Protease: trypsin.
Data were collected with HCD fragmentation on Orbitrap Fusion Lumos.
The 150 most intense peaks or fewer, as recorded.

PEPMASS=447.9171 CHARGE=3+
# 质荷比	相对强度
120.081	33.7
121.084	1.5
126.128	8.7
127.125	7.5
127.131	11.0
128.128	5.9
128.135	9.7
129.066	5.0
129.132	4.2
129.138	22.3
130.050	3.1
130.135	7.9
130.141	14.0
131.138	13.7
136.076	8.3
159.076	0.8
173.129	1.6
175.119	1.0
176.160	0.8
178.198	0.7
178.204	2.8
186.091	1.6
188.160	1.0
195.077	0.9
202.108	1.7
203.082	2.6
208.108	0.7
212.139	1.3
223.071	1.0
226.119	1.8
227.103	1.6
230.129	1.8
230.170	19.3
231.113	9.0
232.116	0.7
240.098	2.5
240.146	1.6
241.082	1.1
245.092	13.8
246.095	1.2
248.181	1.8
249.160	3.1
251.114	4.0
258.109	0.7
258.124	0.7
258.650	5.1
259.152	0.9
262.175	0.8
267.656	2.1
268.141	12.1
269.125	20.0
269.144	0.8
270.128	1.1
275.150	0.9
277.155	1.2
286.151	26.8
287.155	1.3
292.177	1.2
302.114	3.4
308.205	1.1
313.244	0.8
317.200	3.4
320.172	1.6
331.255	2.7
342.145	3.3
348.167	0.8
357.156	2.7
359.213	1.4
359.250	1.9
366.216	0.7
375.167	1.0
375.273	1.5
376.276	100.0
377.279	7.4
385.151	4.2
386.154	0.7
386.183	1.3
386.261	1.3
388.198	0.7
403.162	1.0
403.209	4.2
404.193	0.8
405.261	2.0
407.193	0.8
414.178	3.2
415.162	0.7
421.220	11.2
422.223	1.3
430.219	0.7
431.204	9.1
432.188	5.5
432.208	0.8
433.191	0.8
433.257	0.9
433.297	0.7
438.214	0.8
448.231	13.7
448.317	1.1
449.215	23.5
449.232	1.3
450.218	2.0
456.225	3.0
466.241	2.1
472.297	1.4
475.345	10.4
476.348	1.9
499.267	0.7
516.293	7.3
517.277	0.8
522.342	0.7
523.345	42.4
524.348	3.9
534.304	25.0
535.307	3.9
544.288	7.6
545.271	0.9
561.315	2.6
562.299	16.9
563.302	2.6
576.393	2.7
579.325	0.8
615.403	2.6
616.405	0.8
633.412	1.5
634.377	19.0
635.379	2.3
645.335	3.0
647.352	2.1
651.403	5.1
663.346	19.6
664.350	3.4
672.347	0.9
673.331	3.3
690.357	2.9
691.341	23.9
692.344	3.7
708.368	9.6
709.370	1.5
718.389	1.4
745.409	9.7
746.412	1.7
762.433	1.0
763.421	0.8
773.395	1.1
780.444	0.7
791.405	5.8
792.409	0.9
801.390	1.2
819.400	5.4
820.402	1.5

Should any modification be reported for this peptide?
Yes, report a TMT 6/10/11-plex tag on K8.

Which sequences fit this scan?
ERYIEQFK(tmt)
Estimated probability: 0.99

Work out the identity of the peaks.
120.081 is imm(F); 121.084 is imm(F) M+1; 126.128 is reporter ion; 127.125 is reporter ion; 127.131 is reporter ion; 128.128 is reporter ion; 128.135 is reporter ion; 129.132 is reporter ion; 129.138 is reporter ion; 130.135 is reporter ion; 130.141 is reporter ion; 131.138 is reporter ion; 136.076 is imm(Y); 230.170 is intact tag; 240.098 is EQ-H2O internal; 249.160 is YI-CO internal; 258.109 is EQ internal; 262.175 is y2++; 268.141 is b2-H2O; 269.125 is b2-NH3; 269.144 is b2-H2O M+1; 270.128 is b2-NH3 M+1; 277.155 is YI internal; 286.151 is b2; 287.155 is b2 M+1; 292.177 is RY-CO internal; 320.172 is RY internal; 359.250 is y1-NH3; 376.276 is y1; 377.279 is y1 M+1; 421.220 is a3; 422.223 is a3 M+1; 431.204 is b3-H2O; 432.188 is b3-NH3; 432.208 is b3-H2O M+1; 433.191 is b3-NH3 M+1; 433.257 is RYI internal; 523.345 is y2; 524.348 is y2 M+1; 534.304 is a4; 535.307 is a4 M+1; 544.288 is b4-H2O; 545.271 is b4-NH3; 562.299 is b4; 563.302 is b4 M+1; 634.377 is y3-NH3; 635.379 is y3-NH3 M+1; 651.403 is y3; 663.346 is a5; 664.350 is a5 M+1; 673.331 is b5-H2O; 691.341 is b5; 692.344 is b5 M+1; 762.433 is y4-H2O; 763.421 is y4-NH3; 780.444 is y4; 791.405 is a6; 792.409 is a6 M+1; 801.390 is b6-H2O; 819.400 is b6; 820.402 is b6 M+1